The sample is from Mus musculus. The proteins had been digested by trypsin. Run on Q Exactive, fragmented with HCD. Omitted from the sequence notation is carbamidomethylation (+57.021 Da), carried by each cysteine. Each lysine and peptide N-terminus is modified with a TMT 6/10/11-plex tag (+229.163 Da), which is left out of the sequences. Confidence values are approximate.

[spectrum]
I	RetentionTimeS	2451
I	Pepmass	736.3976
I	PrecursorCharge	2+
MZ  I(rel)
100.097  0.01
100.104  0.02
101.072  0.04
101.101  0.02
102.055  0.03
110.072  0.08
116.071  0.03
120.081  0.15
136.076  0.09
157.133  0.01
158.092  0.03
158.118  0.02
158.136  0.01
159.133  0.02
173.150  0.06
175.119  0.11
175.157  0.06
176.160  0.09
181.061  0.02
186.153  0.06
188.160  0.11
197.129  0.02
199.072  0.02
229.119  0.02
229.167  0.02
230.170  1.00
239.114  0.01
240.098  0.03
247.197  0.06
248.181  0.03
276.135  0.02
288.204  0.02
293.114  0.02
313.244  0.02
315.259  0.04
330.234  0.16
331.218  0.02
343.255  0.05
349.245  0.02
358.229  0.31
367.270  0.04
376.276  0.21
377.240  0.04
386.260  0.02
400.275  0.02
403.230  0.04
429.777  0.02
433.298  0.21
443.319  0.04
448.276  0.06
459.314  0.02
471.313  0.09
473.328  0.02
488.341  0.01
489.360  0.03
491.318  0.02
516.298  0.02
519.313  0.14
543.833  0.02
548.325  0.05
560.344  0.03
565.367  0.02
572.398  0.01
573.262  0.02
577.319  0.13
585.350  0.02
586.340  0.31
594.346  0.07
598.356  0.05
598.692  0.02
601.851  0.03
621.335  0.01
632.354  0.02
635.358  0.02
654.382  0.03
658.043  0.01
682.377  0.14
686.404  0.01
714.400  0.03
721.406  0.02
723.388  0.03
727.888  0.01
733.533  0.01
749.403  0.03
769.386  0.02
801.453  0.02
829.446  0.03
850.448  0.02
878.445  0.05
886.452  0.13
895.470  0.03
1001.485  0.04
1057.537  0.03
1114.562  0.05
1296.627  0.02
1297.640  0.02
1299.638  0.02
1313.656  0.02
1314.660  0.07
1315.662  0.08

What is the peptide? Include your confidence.
QLDYEW[Dioxidation]K
How sure: highly likely, 90%
Other candidates: none

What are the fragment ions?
{"imm Q": 101.072, "imm E": 102.055, "imm Y": 136.076, "whole tag": 230.170, "a1": 330.234, "b1": 358.229, "y1": 376.276, "a2": 443.319, "b2": 471.313, "y2-NH3": 577.319, "b3": 586.340, "y2": 594.346, "a4": 721.406, "y3": 723.388, "parent-NH3++": 727.888, "b4": 749.403, "a5": 850.448, "b5": 878.445, "y4": 886.452, "y5": 1001.485, "y6": 1114.562}

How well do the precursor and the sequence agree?
Against the calculated m/z of 736.3953, the error is +3.1 ppm.

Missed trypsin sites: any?
No site was missed.

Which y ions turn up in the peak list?
y1, y2, y3, y4, y5 and y6.